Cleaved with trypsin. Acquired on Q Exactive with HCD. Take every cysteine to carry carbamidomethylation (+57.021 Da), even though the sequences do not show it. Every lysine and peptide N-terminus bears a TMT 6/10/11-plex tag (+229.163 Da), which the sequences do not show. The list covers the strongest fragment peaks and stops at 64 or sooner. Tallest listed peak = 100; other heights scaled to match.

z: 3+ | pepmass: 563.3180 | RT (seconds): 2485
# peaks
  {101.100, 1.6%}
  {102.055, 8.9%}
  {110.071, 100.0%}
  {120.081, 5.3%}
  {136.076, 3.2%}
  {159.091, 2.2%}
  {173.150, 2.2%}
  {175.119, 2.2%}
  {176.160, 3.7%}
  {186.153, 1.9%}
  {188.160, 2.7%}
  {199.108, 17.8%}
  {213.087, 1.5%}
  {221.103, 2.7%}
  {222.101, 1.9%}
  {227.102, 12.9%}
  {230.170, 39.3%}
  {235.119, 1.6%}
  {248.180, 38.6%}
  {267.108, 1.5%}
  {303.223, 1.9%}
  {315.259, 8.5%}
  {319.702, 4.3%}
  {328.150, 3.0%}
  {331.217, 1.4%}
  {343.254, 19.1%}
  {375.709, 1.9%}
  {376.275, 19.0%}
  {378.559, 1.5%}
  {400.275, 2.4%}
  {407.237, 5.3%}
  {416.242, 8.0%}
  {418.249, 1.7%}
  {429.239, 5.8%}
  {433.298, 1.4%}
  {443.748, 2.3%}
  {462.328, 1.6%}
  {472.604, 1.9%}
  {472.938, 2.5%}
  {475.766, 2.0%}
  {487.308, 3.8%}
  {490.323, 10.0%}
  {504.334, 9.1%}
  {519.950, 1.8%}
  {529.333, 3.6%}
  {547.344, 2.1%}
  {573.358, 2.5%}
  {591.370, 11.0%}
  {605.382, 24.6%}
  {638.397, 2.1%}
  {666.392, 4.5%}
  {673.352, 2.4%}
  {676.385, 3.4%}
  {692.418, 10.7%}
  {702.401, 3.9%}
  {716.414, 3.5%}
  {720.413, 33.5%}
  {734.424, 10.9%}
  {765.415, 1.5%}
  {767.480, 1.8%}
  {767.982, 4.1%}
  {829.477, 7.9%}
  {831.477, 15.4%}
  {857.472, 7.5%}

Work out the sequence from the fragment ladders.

Since the precursor at m/z 563.3180 has charge 3+, its neutral mass is 1686.932 Da.

y ladder as read from the C-terminus, with water plus a proton (19.018) as the base:
y1 376.275: +357.257 = K(+229.16)
y2 504.334: +128.059 = Q
y3 605.382: +101.048 = T
y4 734.424: +129.042 = E
y5 831.477: +97.053 = P
MH+ exceeds the last y ion by 856.46, corresponding to a gap, left open

b ions in order from the N-terminus, measured from a proton (1.007):
b1 343.254: +342.247 = L/I with the terminal +229.16
b2 490.323: +147.069 = F
b3 591.370: +101.047 = T
b4 720.413: +129.043 = E
b5 857.472: +137.059 = H

LFTEHPETQK matches; calculated mass 1686.935 Da. The mass differences alone cannot distinguish L from I.

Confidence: secure, 99%
Assigned peaks: imm(E) = 102.055 | imm(H) = 110.071 | imm(F) = 120.081 | int PE-CO = 199.108 | int PE = 227.102 | tag ion = 230.170 | int HP = 235.119 | int EH = 267.108 | a1 = 315.259 | int PET = 328.150 | b1 = 343.254 | y1 = 376.275 | y5-H2O++ = 407.237 | y5++ = 416.242 | b5++ = 429.239 | a2 = 462.328 | y6-H2O++ = 475.766 | y2-NH3 = 487.308 | b2 = 490.323 | y2 = 504.334 | b3-H2O = 573.358 | b3 = 591.370 | y3 = 605.382 | y9++ = 673.352 | a4 = 692.418 | b4-H2O = 702.401 | y4-H2O = 716.414 | b4 = 720.413 | y4 = 734.424 | a5 = 829.477 | y5 = 831.477 | b5 = 857.472